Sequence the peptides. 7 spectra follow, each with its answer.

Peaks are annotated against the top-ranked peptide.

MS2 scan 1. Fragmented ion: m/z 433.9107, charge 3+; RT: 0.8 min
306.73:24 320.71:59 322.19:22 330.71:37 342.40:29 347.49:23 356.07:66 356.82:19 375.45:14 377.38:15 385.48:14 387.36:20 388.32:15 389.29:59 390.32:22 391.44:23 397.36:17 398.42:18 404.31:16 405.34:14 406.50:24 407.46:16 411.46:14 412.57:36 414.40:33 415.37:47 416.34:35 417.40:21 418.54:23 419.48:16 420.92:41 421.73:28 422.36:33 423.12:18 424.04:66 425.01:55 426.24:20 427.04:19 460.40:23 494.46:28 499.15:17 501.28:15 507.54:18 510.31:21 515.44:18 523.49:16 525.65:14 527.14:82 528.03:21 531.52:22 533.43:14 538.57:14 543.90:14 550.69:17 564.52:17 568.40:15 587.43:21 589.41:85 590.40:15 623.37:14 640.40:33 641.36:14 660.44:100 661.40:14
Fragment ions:
m/z 460.40: y4
m/z 589.41: y5
m/z 660.44: y6
m/z 330.71: y6++
m/z 387.36: y7++
m/z 515.44: y10++
m/z 640.40: b7
m/z 320.71: b7++
m/z 420.92: b9++
m/z 590.40: y5 M+1
m/z 641.36: b7 M+1
m/z 661.40: y6 M+1
Candidate: AQAAANIAELTVK (99%)
Matched intensity: 26%

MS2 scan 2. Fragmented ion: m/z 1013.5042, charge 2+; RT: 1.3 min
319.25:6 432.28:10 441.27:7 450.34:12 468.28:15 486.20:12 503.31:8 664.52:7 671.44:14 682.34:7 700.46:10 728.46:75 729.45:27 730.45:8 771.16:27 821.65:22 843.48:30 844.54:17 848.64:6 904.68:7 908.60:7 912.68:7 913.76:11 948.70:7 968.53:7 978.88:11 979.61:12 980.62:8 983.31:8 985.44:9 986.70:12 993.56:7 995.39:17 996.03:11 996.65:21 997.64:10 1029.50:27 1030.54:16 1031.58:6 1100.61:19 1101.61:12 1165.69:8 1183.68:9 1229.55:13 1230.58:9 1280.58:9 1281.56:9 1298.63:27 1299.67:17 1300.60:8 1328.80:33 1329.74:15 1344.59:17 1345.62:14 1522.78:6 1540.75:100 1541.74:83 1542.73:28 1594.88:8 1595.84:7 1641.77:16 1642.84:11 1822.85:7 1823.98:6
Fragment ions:
m/z 319.25: y3
m/z 432.28: y4
m/z 503.31: y5
m/z 671.44: y7
m/z 728.46: y8
m/z 843.48: y9
m/z 1029.50: y10
m/z 1100.61: y11
m/z 1229.55: y12
m/z 1344.59: y13
m/z 1540.75: y15
m/z 771.16: y15++
m/z 1641.77: y16
m/z 821.65: y16++
m/z 913.76: y18++
m/z 682.34: b7
m/z 1183.68: b11
m/z 1298.63: b12
m/z 1594.88: b16
m/z 1822.85: b18
m/z 1522.78: y15-H2O
m/z 904.68: y18-H2O++
m/z 468.28: b5-H2O
m/z 664.52: b7-H2O
m/z 908.60: b9-H2O
m/z 979.61: b10-H2O
m/z 1165.69: b11-H2O
m/z 1280.58: b12-H2O
m/z 486.20: b5 or y5-NH3
m/z 729.45: y8 M+1
m/z 844.54: y9 M+1
m/z 980.62: b10-H2O M+1
m/z 1030.54: y10 M+1
m/z 1101.61: y11 M+1
m/z 1230.58: y12 M+1
m/z 1281.56: b12-H2O M+1
m/z 1299.67: b12 M+1
m/z 1345.62: y13 M+1
m/z 1541.74: y15 M+1
m/z 1595.84: b16 M+1
m/z 1642.84: y16 M+1
m/z 1823.98: b18 M+1
Candidate: LSLATPVDEAWDGPAALDGK (99%)
Matched intensity: 75%

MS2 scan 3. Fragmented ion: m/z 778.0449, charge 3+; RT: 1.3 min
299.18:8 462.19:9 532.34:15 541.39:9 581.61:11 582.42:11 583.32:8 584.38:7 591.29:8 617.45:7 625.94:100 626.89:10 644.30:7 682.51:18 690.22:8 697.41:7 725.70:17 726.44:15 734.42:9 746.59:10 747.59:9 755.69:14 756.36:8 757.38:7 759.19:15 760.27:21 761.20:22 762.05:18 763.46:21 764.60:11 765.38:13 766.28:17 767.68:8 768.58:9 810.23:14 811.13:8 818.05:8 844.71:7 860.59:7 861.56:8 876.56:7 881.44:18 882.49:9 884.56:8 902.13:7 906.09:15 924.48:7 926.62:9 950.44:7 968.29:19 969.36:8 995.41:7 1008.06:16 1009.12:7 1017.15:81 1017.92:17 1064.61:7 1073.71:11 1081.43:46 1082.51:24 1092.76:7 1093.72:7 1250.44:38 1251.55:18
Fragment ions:
m/z 462.19: y4
m/z 591.29: y5
m/z 690.22: y6
m/z 924.48: y8
m/z 1250.44: y11
m/z 625.94: y11++
m/z 682.51: y12++
m/z 725.70: y13++
m/z 761.20: y14++
m/z 818.05: y15++
m/z 1017.15: y19++
m/z 1073.71: y20++
m/z 299.18: b3
m/z 810.23: b8
m/z 881.44: b9
m/z 1081.43: b11
m/z 541.39: b11++
m/z 760.27: y7-NH3
m/z 950.44: b10-H2O
m/z 532.34: b11-H2O++
m/z 968.29: b10 or y18++
m/z 811.13: b8 M+1
m/z 1082.51: b11 M+1
m/z 1251.55: y11 M+1
Candidate: GQLPGDEIASLPDNFSVESVEK as its M+1 isotope (85%)
Matched intensity: 57%

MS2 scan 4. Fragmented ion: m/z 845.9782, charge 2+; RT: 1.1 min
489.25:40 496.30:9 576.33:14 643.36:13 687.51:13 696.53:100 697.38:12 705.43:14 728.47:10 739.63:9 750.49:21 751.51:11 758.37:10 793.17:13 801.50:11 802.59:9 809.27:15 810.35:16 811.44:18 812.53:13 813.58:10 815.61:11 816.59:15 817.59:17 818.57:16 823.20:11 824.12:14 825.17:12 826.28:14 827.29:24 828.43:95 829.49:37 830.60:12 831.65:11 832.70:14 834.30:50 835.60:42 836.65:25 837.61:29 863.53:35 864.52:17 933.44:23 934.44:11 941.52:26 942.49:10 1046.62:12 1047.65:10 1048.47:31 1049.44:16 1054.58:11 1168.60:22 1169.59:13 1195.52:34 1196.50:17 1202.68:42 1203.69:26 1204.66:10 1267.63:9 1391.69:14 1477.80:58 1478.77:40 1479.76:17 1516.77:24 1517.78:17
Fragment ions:
m/z 489.25: y4
m/z 828.43: y7
m/z 941.52: y8
m/z 1054.58: y9
m/z 1168.60: y10
m/z 1267.63: y11
m/z 1477.80: y13
m/z 739.63: y13++
m/z 817.59: y14++
m/z 750.49: b7
m/z 863.53: b8
m/z 1202.68: b11
m/z 1516.77: b14
m/z 810.35: y7-H2O
m/z 751.51: b7 M+1
m/z 829.49: y7 M+1
m/z 864.52: b8 M+1
m/z 942.49: y8 M+1
m/z 1169.59: y10 M+1
m/z 1203.69: b11 M+1
m/z 1478.77: y13 M+1
m/z 1517.78: b14 M+1
Candidate: GRPIVNLLPLEANER (99%)
Matched intensity: 44%

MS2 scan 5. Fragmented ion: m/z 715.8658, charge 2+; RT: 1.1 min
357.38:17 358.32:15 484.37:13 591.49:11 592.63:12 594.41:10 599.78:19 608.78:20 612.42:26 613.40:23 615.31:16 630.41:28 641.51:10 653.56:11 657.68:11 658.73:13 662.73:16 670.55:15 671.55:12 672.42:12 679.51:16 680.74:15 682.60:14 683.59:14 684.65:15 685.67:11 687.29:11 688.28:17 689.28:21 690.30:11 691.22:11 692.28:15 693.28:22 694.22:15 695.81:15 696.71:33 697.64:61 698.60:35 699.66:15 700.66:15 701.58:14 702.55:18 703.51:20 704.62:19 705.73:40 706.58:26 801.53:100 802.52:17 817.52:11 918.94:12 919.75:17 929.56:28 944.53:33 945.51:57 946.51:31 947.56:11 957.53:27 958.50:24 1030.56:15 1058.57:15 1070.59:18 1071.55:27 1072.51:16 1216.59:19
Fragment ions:
m/z 591.49: y5
m/z 801.53: y7
m/z 929.56: y8
m/z 1030.56: y9
m/z 1216.59: y11
m/z 630.41: b6
m/z 484.37: b5-H2O
m/z 612.42: b6-H2O
m/z 802.52: y7 M+1
Candidate: TIDATQPLDAVMR (99%)
Matched intensity: 20%

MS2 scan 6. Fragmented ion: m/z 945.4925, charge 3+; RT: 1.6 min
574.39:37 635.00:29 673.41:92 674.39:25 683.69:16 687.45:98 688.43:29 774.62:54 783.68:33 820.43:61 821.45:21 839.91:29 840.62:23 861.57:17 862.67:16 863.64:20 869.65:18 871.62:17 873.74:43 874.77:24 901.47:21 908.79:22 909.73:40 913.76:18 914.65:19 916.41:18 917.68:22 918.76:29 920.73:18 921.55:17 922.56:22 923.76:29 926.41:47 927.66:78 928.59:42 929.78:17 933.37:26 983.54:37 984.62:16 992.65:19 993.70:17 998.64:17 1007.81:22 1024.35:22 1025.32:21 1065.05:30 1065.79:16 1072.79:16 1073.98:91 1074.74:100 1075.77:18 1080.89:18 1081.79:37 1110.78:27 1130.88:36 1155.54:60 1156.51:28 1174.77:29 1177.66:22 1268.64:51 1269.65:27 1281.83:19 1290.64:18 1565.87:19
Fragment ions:
m/z 673.41: y6
m/z 820.43: y7
m/z 983.54: y8
m/z 783.68: y14++
m/z 869.65: y16++
m/z 1074.74: y20++
m/z 574.39: b5
m/z 687.45: b6
m/z 871.62: b8
m/z 1268.64: b12
m/z 1081.79: b20++
m/z 1065.79: y20-H2O++
m/z 1072.79: b20-H2O++
m/z 926.41: y17++ or b18++
m/z 674.39: y6 M+1
m/z 688.43: b6 M+1
m/z 821.45: y7 M+1
m/z 1269.65: b12 M+1
Candidate: IIM[Oxidation]AEIPSLLGNVTVINGYFPQGESR (90%)
Matched intensity: 38%

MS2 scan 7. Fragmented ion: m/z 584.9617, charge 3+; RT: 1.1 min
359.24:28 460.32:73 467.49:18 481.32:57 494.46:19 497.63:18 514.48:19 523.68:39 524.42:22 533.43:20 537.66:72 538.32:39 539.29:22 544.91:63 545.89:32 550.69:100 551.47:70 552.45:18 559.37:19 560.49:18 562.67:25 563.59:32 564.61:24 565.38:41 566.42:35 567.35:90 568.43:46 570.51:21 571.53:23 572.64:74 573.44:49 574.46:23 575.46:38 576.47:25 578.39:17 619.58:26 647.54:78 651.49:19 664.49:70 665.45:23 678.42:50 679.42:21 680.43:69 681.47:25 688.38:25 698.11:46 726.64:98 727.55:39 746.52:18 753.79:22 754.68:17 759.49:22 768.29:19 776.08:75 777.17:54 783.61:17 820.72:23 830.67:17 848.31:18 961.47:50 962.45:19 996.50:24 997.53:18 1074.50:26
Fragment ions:
m/z 359.24: y3
m/z 460.32: y4
m/z 559.37: y5
m/z 688.38: y6
m/z 759.49: y7
m/z 565.38: y11++
m/z 768.29: b8
m/z 497.63: b10++
m/z 533.43: b11++
m/z 647.54: b13++
m/z 698.11: b14++
m/z 524.42: b11-H2O++
m/z 746.52: y14++ or b15++
Candidate: FGGYAQSGLLAEVTPDK (90%)
Matched intensity: 18%

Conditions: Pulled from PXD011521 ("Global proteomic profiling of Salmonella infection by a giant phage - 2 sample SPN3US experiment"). Peptides were generated by digestion with trypsin. MS/MS acquired on LTQ Orbitrap Velos. Fragments were measured at unit resolution, so match them within 0.5 m/z.